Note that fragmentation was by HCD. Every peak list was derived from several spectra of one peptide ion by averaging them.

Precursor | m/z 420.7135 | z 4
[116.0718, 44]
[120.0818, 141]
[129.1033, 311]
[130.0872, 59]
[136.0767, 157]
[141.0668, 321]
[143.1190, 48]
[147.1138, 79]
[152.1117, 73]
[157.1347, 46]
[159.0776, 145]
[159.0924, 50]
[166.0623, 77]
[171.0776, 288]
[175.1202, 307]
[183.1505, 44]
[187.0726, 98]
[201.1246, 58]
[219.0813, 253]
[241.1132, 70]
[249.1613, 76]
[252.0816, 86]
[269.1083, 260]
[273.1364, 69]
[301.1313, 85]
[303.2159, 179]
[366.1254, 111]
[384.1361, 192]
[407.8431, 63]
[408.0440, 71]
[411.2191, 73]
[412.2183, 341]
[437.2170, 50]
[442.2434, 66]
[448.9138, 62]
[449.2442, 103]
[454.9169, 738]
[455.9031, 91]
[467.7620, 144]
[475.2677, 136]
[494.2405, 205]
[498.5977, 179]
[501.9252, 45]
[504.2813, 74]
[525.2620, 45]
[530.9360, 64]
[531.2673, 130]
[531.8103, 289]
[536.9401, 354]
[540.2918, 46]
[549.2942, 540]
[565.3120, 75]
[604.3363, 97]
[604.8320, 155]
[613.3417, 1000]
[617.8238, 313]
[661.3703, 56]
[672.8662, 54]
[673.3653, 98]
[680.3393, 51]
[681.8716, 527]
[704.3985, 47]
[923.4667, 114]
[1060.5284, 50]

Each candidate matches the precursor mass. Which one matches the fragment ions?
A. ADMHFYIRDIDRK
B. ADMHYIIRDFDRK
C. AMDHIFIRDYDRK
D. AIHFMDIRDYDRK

It's B: ADMHYIIRDFDRK. Matched b and y ions stand at 9 for A, 13 for B, 7 for C and 4 for D.

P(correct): 99%
Ions assigned: imm F at 120.08, y1-18 at 129.10, y1-17 at 130.09, imm Y at 136.08, y1 at 147.11, y2^2+ at 152.11, a2 at 159.08, b2 at 187.07, internal MH-28 at 241.11, internal MH at 269.11, internal HY-28 at 273.14, internal HY at 301.13, y2 at 303.22, internal DMH at 384.14, y10^3+ at 454.92, y7^2+ at 475.27, y11^3+ at 498.60, y8^2+ at 531.81, y12^3+ at 536.94, y4 at 565.31, y9-18^2+ at 604.34, y9-17^2+ at 604.83, y9^2+ at 613.34, y10-18^2+ at 672.87, y10-17^2+ at 673.37, y5 at 680.34, y10^2+ at 681.87